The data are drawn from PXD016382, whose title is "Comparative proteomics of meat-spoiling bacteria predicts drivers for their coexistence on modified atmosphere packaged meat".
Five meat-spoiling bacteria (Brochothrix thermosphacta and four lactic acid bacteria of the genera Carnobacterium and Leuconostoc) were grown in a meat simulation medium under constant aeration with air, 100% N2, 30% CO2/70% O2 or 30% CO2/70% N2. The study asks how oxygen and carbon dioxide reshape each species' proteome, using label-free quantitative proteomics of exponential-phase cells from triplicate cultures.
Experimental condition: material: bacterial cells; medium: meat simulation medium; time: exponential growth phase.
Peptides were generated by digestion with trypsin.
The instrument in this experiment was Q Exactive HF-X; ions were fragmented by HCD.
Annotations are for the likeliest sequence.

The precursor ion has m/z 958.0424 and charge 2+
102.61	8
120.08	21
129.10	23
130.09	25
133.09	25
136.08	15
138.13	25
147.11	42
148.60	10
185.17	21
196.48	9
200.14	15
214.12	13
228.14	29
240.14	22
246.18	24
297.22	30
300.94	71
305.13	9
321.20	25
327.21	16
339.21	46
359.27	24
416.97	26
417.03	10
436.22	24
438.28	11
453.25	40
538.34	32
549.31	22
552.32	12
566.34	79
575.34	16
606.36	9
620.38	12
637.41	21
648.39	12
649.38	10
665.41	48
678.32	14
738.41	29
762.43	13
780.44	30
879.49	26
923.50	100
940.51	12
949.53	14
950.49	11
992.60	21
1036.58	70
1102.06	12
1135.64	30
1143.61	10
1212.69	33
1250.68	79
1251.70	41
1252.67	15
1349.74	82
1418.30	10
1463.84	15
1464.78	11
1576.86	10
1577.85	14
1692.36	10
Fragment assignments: 147.11 -> y1; 246.18 -> y2; 359.27 -> y3; 575.34 -> y5; 738.41 -> y6; 923.50 -> y8; 1036.58 -> y9; 1135.64 -> y10; 1250.68 -> y11; 1349.74 -> y12; 1576.86 -> y14; 240.14 -> b2; 339.21 -> b3; 453.25 -> b4; 566.34 -> b5; 665.41 -> b6; 780.44 -> b7; 879.49 -> b8; 992.60 -> b9; 129.10 -> y1-H2O; 130.09 -> y1-NH3; 321.20 -> b3-H2O; 436.22 -> b4-NH3; 549.31 -> b5-NH3; 648.39 -> b6-NH3; 762.43 -> b7-H2O; 538.34 -> a5; 637.41 -> a6; 949.53 -> parent-NH3²⁺; 200.14 -> internal NI-CO; 214.12 -> internal VN; 228.14 -> internal NI; 327.21 -> internal VNI; 136.08 -> imm(Y)
Shortlist: {"[Gln->pyro-Glu]-QKVNIVDVIGQYTDLVK": "confident, 99%"}
Precursor error: +12.5 ppm
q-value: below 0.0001
Neutral mass: 1914.070 Da
Residues whose order the peaks leave open: Q1-K2, G10-Q11, T13-D14